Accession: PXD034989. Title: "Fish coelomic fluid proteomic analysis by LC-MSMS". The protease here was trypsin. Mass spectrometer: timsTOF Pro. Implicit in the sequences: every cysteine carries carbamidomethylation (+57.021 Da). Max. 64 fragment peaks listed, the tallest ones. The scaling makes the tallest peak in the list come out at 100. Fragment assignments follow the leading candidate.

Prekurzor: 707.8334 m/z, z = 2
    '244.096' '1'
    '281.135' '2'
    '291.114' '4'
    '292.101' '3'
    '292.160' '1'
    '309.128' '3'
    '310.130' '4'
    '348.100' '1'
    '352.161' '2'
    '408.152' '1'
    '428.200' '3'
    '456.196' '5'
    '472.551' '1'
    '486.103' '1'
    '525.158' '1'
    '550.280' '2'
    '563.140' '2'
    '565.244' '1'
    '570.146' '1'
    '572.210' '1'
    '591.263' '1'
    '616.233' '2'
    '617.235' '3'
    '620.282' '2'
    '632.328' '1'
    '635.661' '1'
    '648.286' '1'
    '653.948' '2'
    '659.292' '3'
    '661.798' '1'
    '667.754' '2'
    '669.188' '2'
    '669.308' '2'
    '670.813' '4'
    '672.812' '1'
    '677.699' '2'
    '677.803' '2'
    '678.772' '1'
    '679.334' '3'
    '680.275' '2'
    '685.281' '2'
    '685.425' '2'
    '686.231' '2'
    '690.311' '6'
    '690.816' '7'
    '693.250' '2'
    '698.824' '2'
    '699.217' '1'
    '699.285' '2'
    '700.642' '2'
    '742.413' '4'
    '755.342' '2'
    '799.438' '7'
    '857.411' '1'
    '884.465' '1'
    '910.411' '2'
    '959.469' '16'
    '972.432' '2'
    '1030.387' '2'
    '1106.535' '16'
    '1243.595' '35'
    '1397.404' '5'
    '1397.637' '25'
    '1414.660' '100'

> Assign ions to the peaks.
ion	m/z
y7	742.413
y8	799.438
y9	959.469
y10	1106.535
y11	1243.595
y12 2+	679.334
b3	309.128
b4	456.196
b5	616.233
y12-NH3 2+	670.813
b3-NH3	292.101
a3	281.135
a4	428.200
precursor-H2O 2+	698.824
precursor	1414.660

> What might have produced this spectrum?
GNHFCGGSLVNPR
Reliability: almost certain

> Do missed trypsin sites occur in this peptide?
No missed cleavages.

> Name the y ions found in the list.
y7, y8, y9, y10, y11 and y12.